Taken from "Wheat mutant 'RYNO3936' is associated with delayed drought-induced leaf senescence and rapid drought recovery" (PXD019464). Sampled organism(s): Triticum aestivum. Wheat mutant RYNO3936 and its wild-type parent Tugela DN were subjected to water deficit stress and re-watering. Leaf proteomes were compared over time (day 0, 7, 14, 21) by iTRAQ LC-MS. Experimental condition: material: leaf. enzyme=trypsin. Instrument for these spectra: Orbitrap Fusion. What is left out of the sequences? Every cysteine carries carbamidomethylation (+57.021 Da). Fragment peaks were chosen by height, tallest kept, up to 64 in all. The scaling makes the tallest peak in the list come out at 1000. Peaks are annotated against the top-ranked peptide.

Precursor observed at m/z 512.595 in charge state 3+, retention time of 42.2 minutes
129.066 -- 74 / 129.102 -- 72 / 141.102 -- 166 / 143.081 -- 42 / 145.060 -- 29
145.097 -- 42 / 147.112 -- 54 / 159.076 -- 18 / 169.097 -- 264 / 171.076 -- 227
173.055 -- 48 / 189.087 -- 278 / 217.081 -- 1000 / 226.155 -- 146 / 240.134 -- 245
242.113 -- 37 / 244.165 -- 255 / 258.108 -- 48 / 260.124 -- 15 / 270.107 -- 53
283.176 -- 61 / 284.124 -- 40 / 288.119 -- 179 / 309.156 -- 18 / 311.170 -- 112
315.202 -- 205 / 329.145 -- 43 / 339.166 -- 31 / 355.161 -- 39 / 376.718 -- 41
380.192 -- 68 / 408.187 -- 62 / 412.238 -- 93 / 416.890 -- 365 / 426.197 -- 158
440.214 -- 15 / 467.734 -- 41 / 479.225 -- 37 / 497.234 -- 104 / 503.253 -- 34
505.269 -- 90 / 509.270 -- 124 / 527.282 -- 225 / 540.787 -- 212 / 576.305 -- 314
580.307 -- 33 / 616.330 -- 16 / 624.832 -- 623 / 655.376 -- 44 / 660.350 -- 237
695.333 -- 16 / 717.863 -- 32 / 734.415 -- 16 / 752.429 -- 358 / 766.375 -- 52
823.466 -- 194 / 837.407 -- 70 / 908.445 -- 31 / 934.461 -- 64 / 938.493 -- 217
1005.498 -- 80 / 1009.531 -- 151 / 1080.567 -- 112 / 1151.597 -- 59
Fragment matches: 147.112 is y(1) +K | 244.165 is y(2) +P | 315.202 is y(3) +A | 527.282 is y(5) +PD | 655.376 is y(6) +K | 752.429 is y(7) +P | 376.718 is y(7)(2+) | 823.466 is y(8) +A | 412.238 is y(8)(2+) | 938.493 is y(9) +D | 1009.531 is y(10) +A | 505.269 is y(10)(2+) | 1080.567 is y(11) +A | 540.787 is y(11)(2+) | 1151.597 is y(12) +A | 576.305 is y(12)(2+) | 624.832 is y(13)(2+) +P | 416.890 is y(13)(3+) | 660.350 is y(14)(2+) +A | 717.863 is y(15)(2+) +D | 217.081 is b(2) +TD | 288.119 is b(3) +A | 695.333 is b(15)(2+) | 129.102 is y(1)-18 | 226.155 is y(2)-18 | 509.270 is y(5)-18 | 734.415 is y(7)-18 | 270.107 is b(3)-18 | 189.087 is a(2) | 260.124 is a(3) | 141.102 is internal AP-28 | 143.081 is internal AA | 169.097 is internal AP | 240.134 is internal APA | 258.108 is internal AAD | 284.124 is internal DAP | 311.170 is internal APAA | 329.145 is internal AAAD | 355.161 is internal DAPA | 426.197 is internal PAAAD | 497.234 is internal PAAADA
Best match: TDAPAAADAPKPDAPK [almost certain, 99%]
Modified residues: none
Formula: C66H106N18O24
Intensity explained: 86%
Cleavages seen: 14 of 15
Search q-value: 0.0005
Precursor neutral mass: 1534.763 Da
Residues whose order the peaks leave open: P12-D13